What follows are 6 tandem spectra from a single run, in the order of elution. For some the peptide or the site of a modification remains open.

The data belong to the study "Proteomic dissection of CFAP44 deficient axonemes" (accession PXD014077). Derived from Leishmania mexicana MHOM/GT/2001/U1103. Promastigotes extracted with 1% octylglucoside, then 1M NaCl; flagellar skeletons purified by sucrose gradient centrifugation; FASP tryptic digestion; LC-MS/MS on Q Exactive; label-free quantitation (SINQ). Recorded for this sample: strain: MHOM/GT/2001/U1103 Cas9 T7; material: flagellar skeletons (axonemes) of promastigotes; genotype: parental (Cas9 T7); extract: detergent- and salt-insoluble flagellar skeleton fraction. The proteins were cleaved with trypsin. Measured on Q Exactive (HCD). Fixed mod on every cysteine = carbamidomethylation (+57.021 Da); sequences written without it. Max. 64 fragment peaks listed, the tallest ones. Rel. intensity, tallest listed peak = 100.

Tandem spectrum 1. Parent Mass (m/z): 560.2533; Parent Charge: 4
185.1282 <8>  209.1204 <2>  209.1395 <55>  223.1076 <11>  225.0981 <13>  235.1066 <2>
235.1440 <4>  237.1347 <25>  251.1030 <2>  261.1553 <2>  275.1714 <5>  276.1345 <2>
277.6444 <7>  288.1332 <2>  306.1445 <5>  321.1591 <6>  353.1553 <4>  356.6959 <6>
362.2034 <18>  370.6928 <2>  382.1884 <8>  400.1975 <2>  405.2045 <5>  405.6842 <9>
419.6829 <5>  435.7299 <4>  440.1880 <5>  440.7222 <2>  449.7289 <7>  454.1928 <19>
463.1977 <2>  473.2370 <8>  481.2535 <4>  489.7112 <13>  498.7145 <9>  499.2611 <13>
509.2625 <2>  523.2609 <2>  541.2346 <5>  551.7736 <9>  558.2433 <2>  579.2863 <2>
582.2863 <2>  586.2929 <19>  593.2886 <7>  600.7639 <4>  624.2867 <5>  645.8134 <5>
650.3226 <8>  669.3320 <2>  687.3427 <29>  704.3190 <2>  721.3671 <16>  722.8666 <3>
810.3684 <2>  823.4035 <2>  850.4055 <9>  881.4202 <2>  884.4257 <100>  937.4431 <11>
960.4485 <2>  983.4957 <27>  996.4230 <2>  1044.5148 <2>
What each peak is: {"275.1714": "y3 +GAK", "362.2034": "y4 +S", "499.2611": "y5 +H", "586.2929": "y6 +S", "687.3427": "y7 +T", "850.4055": "y8 +Y", "937.4431": "y9 +S", "419.6829": "b7++", "463.1977": "b8++ +S", "996.4230": "b9 +A", "498.7145": "b9++", "600.7639": "b11++ +FG", "481.2535": "y5-H2O", "669.3320": "y7-H2O", "277.6444": "b5-H3PO4++", "321.1591": "b6-H3PO4++", "370.6928": "b7-H3PO4++", "454.1928": "b8-H2O++", "449.7289": "b9-H3PO4++", "489.7112": "b9-H2O++", "523.2609": "b10-H3PO4++", "551.7736": "b11-H3PO4++", "645.8134": "b13-H3PO4++", "276.1345": "int(AFG)", "288.1332": "int(SAF-H2O)", "306.1445": "int(SAF)", "353.1553": "int(HSGA)"}
Ranking:
  DRRGS(+79.97)SVSAFGTSYTSHSGAK: 80%
  DRRGSS(+79.97)VSAFGTSYTSHSGAK: 15%
Species: Leishmania mexicana

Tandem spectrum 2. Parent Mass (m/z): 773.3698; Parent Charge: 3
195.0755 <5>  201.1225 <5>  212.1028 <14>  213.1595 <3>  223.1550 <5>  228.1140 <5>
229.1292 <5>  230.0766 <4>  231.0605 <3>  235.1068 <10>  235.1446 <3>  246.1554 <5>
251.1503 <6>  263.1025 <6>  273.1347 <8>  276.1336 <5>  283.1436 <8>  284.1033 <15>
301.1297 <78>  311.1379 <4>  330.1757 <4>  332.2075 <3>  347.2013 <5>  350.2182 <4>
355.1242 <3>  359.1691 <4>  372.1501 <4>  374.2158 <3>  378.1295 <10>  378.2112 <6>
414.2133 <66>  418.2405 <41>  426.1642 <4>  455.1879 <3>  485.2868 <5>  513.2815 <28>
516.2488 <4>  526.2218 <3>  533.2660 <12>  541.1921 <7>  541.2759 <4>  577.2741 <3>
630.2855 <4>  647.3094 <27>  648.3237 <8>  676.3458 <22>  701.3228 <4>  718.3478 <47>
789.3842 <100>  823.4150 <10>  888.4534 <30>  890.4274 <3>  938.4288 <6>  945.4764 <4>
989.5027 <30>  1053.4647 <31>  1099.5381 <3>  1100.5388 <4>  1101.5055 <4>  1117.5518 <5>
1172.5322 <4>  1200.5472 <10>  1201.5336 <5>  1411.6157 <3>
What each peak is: {"246.1554": "y2 +AR", "347.2013": "y3 +T", "418.2405": "y4 +A", "533.2660": "y5 +D", "647.3094": "y6 +N", "718.3478": "y7 +A", "789.3842": "y8 +A", "888.4534": "y9 +V", "989.5027": "y10 +T", "1117.5518": "y11 +Q", "301.1297": "b2 +YH", "414.2133": "b3 +I", "513.2815": "b4 +V", "676.3458": "b5 +Y", "823.4150": "b6 +F", "938.4288": "b7 +D", "1053.4647": "b8 +D", "1200.5472": "b9 +F", "229.1292": "y2-NH3", "330.1757": "y3-NH3", "630.2855": "y6-NH3", "701.3228": "y7-NH3", "1099.5381": "y11-H2O", "1100.5388": "y11-NH3", "1411.6157": "b11-H2O", "273.1347": "a2", "485.2868": "a4", "1172.5322": "a9", "201.1225": "int(TV)", "213.1595": "int(IV)", "223.1550": "int(HI-CO)", "230.0766": "int(ND)", "231.0605": "int(DD)", "235.1068": "int(FD-CO)", "251.1503": "int(HI)", "263.1025": "int(FD)", "276.1336": "int(FQ)", "283.1436": "int(YF-CO)", "311.1379": "int(YF)", "350.2182": "int(HIV)", "372.1501": "int(AAND)", "378.1295": "int(FDD)", "426.1642": "int(YFD)", "541.1921": "int(YFDD)"}
Ranking:
  YHIVYFDDFQTVAANDATAR picked at isotope +1: 99%
Cleavages seen: 17 of 19 | Species: Leishmania mexicana

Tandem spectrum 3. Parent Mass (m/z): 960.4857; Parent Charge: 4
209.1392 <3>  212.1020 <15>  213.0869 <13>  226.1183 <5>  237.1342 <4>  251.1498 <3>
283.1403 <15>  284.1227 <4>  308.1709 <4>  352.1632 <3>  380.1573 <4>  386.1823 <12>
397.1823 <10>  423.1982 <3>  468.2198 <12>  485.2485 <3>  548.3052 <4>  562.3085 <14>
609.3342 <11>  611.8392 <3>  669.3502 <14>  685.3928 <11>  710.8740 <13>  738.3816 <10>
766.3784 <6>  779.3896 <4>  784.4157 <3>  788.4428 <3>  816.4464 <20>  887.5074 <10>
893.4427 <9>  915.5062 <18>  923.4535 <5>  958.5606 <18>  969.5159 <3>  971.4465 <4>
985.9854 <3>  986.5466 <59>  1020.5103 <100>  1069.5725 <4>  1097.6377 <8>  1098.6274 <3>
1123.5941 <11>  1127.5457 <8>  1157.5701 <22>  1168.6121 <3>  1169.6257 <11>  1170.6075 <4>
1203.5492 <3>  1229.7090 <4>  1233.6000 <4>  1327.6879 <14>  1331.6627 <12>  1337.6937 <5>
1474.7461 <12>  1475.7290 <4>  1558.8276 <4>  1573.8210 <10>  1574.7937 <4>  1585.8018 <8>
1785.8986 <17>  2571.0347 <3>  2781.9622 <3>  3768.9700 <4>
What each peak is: {"609.3342": "y5", "738.3816": "y6 +E", "923.4535": "y8 +NA", "1020.5103": "y9 +P", "1157.5701": "y10 +H", "1327.6879": "y12 +GL", "1474.7461": "y13 +F", "1573.8210": "y14 +V", "1785.8986": "y16 +PD", "893.4427": "y16++", "985.9854": "y18++ +NA", "685.3928": "b6", "816.4464": "b7 +M", "915.5062": "b8 +V", "986.5466": "b9 +A", "1123.5941": "b10 +H", "562.3085": "b10++", "611.8392": "b11++ +V", "1337.6937": "b12 +D", "669.3502": "b12++", "1585.8018": "b14 +TF", "969.5159": "b9-NH3", "710.8740": "b13-H2O++", "784.4157": "b14-H2O++", "788.4428": "a7", "887.5074": "a8", "209.1392": "int(HV-CO)", "212.1020": "int(PN)", "213.0869": "int(PD)", "237.1342": "int(HV)", "251.1498": "int(LH)", "283.1403": "int(PNA)", "284.1227": "int(APD)", "308.1709": "int(VAH)", "352.1632": "int(HVD)", "397.1823": "int(PNAN)", "423.1982": "int(AHVD)", "468.2198": "int(PNANA)"}
Ranking:
  RVTLSQMVAHVDTFPNANAPDVFGLHPNAETGYLR picked at isotope +1: 45%
  RVTLSQMVAHVDTFPN(+0.98)ANAPDVFGLHPNAETGYLR: 45%
Species: Leishmania mexicana

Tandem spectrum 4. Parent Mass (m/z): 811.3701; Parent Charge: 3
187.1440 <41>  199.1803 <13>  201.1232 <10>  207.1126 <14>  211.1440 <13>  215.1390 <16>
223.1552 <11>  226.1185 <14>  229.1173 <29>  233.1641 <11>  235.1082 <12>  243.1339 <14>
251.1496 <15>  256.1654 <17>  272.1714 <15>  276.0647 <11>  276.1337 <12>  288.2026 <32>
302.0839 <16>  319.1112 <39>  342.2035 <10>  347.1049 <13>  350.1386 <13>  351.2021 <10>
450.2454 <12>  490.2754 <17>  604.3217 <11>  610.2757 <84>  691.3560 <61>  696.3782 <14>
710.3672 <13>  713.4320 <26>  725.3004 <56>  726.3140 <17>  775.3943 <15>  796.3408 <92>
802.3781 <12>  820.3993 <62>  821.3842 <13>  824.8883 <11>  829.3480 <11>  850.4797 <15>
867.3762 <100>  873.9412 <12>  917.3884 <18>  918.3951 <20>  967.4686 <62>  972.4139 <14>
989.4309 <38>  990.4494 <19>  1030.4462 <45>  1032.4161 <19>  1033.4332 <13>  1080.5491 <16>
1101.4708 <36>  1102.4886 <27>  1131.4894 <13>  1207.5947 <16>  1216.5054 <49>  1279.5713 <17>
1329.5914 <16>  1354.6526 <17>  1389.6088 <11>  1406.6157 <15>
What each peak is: {"450.2454": "y3 +FQR", "610.2757": "y4 +C", "725.3004": "y5 +D", "796.3408": "y6 +A", "867.3762": "y7 +A", "1030.4462": "y8 +Y", "1101.4708": "y9 +A", "1216.5054": "y10 +D", "1329.5914": "y11 +I", "256.1654": "b3 +AAL", "918.3951": "b9", "989.4309": "b10 +A", "829.3480": "b8-H2O", "972.4139": "b10-NH3", "342.2035": "int(LID)"}
Ranking:
  AALESNCTAALIDAYAADCFQR picked at isotope +1: 99%
Cleavages seen: 12 of 21 | Species: Leishmania mexicana

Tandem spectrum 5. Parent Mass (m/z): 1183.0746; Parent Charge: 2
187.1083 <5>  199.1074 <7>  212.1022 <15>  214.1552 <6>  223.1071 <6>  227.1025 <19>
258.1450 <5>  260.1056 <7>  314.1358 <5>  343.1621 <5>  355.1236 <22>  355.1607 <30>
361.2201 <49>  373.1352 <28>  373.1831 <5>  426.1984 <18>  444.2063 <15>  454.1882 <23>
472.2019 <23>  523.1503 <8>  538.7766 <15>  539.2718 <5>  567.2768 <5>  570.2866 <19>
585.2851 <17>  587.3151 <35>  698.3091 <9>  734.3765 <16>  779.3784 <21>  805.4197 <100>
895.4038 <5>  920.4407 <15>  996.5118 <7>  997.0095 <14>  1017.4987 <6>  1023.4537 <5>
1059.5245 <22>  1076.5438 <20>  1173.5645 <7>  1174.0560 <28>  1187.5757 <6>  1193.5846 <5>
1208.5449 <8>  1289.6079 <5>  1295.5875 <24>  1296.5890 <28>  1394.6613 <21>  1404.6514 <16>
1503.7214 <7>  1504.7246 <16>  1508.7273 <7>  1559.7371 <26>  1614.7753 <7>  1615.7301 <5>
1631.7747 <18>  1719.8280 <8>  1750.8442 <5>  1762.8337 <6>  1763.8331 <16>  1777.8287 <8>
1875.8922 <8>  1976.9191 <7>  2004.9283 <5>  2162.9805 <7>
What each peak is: {"361.2201": "y3 +SVR", "587.3151": "y5 +PE", "734.3765": "y6 +F", "805.4197": "y7 +A", "920.4407": "y8 +D", "1076.5438": "y9 +R", "996.5118": "y17++", "373.1352": "b4", "472.2019": "b5 +V", "585.2851": "b6 +L", "1173.5645": "b11", "1559.7371": "b14 +DRD", "1777.8287": "b16 +AF", "570.2866": "y5-NH3", "1059.5245": "y9-NH3", "1404.6514": "y12-NH3", "1503.7214": "y13-NH3", "1631.7747": "y14-NH3", "1762.8337": "y15-NH3", "1875.8922": "y16-NH3", "355.1236": "b4-H2O", "454.1882": "b5-H2O", "567.2768": "b6-H2O", "698.3091": "b7-H2O", "444.2063": "a5", "1174.0560": "precursor-NH3++", "187.1083": "int(SV)", "199.1074": "int(PE-CO)", "227.1025": "int(PE)", "260.1056": "int(MQ)", "314.1358": "int(PES)", "343.1621": "int(GADV)", "997.0095": "y17++ isotope", "1504.7246": "y13-NH3 isotope", "1763.8331": "y15-NH3 isotope"}
Ranking:
  EGADVLMQVMVDRDAFPESVR picked at isotope +1: 99%
Cleavages seen: 10 of 20 | Species: Leishmania mexicana

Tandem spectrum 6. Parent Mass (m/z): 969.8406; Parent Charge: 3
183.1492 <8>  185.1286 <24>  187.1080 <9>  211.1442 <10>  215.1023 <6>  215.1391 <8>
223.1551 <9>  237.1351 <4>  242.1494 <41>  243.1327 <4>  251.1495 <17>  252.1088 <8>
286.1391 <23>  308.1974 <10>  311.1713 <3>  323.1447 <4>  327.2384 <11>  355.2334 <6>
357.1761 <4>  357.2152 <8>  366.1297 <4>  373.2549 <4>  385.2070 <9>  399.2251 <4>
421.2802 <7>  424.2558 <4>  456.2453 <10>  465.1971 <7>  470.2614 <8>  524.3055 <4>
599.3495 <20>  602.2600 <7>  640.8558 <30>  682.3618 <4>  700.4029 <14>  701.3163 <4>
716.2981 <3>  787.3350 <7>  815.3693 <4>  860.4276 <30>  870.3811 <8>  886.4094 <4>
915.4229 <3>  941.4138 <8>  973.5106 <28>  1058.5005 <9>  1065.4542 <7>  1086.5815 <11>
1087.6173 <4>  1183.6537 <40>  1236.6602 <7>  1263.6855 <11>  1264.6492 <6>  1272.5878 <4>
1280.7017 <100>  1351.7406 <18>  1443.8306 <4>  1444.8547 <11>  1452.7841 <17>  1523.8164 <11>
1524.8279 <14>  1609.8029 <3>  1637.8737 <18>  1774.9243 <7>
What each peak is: {"373.2549": "y3 +VVR", "599.3495": "y5 +PE", "700.4029": "y6 +T", "860.4276": "y7 +C", "973.5106": "y8 +L", "1183.6537": "y10 +PL", "1280.7017": "y11 +P", "640.8558": "y11++", "1351.7406": "y12 +A", "1452.7841": "y13 +T", "1523.8164": "y14 +A", "1637.8737": "y15 +N", "1774.9243": "y16 +H", "185.1286": "b2 +AI", "242.1494": "b3 +G", "355.2334": "b4 +L", "470.2614": "b5 +D", "1263.6855": "y11-NH3", "327.2384": "a4", "183.1492": "int(PL-CO)", "187.1080": "int(VS)", "211.1442": "int(PL)", "215.1023": "int(DV)", "237.1351": "int(VH)", "252.1088": "int(HN)", "286.1391": "int(GLD)", "308.1974": "int(PPL)", "323.1447": "int(HNA)", "366.1297": "int(SYD)", "385.2070": "int(GLDV)", "399.2251": "int(IGLD)", "421.2802": "int(PPLL)", "465.1971": "int(VSYD)", "682.3618": "int(PPLLCT)", "1524.8279": "y14 isotope"}
Ranking:
  AIGLDVVSYDVHNATAPPLLCTPEVVR picked at isotope +1: 99%
Cleavages seen: 16 of 26 | Species: Leishmania mexicana